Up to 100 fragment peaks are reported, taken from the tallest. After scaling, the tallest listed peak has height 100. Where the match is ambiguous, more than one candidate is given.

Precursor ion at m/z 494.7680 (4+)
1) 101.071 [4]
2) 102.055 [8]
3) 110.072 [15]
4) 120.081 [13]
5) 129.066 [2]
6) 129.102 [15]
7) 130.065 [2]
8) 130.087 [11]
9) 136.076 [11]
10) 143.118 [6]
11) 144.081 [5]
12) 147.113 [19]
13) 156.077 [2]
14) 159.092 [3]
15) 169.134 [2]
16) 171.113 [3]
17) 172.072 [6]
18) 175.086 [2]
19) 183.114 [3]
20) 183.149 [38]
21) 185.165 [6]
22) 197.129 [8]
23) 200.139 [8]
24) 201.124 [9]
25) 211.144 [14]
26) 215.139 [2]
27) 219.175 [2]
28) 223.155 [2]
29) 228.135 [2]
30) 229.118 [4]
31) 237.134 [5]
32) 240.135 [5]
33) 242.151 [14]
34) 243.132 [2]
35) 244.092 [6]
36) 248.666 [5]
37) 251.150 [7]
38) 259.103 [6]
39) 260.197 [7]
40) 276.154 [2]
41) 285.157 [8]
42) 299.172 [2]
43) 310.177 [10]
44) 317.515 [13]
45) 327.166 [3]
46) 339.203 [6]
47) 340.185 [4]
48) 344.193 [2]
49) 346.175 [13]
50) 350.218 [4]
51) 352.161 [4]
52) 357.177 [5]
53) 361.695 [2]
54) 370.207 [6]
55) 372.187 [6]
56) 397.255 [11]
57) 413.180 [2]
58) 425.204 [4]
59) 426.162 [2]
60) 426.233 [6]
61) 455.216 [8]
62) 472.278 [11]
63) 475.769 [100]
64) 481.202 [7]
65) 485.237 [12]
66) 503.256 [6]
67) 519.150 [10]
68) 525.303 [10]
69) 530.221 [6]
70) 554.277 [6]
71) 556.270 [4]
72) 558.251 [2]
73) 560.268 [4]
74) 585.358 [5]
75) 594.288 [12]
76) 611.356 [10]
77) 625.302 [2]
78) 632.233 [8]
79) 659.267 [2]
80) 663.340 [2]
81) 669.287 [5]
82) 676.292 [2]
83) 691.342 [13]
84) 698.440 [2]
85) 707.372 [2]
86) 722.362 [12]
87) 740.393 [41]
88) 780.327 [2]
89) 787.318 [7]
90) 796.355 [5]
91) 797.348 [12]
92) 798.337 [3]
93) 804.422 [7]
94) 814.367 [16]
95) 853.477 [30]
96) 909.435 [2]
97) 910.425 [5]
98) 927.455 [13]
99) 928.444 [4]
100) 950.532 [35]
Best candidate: AGLQDASGNLVPLEDVHIK (near certain)
PTMs: none
Molecular formula: C86H142N24O29
Error: +2.7 ppm
Explained intensity: 72%
Bonds covered: 15 of 18
Protein's organism: Homo sapiens
Ions assigned:
147.113  y1+
260.197  y2+
397.255  y3+
248.666  y4++
611.356  y5+
740.393  y6+
853.477  y7+
950.532  y8+
475.769  y8++
317.515  y8+++
525.303  y9++
129.066  b2+
242.151  b3+
370.207  b4+
485.237  b5+
556.270  b6+
814.367  b9+
927.455  b10+
129.102  y1-H2O+
130.087  y1-NH3+
361.695  y6-H2O++
796.355  b9-H2O+
797.348  b9-NH3+
909.435  b10-H2O+
910.425  b10-NH3+
101.071  a2+
143.118  internal GL-CO
169.134  internal VP-CO
171.113  internal GL
172.072  internal GN
183.149  internal PL-CO
197.129  internal VP
200.139  internal NL-CO
211.144  internal PL
215.139  internal LE-CO
223.155  internal HI-CO
228.135  internal NL
237.134  internal VH
243.132  internal LE
244.092  internal QD
251.150  internal HI
259.103  internal SGN
285.157  internal GNL
299.172  internal GLQ
340.185  internal PLE
350.218  internal VHI
352.161  internal DVH
357.177  internal LQD
372.187  internal SGNL
455.216  internal PLED
481.202  internal EDVH
691.342  internal PLEDVH
102.055  imm. E
110.072  imm. H

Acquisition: The sample was taken from Homo sapiens. For digestion, trypsin was used. Fragmentation | HCD.